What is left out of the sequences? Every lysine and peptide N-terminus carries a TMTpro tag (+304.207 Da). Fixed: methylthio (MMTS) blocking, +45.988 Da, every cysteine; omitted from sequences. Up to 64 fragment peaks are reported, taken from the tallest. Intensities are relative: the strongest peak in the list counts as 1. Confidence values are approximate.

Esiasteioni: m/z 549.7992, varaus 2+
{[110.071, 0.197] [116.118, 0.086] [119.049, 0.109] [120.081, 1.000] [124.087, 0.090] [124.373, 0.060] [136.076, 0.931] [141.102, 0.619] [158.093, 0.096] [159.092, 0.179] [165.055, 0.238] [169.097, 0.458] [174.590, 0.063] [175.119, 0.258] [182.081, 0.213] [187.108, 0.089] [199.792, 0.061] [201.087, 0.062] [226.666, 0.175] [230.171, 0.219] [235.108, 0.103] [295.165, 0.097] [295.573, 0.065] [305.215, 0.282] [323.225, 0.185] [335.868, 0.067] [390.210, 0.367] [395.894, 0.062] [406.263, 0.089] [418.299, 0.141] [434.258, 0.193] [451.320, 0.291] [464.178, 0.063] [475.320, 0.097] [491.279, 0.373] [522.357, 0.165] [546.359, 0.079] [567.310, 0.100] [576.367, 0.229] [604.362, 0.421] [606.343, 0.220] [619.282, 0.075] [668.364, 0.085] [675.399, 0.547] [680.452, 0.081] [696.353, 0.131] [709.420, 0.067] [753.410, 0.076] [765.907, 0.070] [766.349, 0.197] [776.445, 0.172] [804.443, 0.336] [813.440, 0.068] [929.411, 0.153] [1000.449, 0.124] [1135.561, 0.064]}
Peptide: EGLAELY, probability 99%
Modified residues: only the fixed ones
Elemental formula: C44[13C]7H80N8[15N]2O16
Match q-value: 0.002
Protein: Cytoskeleton-associated protein 5 (CKAP5, Q14008)
Location: 1848-1854
Protein's organism: Homo sapiens
Precursor neutral mass: 1097.584 Da
Residues whose order the peaks leave open: none
Annotation: 136.08 imm. Y, 675.40 b4, 604.36 b3, 491.28 b2, 804.44 b5, 305.22 tag ion, 576.37 a3, 182.08 y1, 434.26 b1, 776.45 a5, 295.17 y2, 406.26 a1

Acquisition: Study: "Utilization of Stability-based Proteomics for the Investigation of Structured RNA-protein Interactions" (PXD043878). The sample derives from Homo sapiens. Protein cleavage by trypsin. The instrument in this experiment was Orbitrap Exploris 480; ions were fragmented by HCD.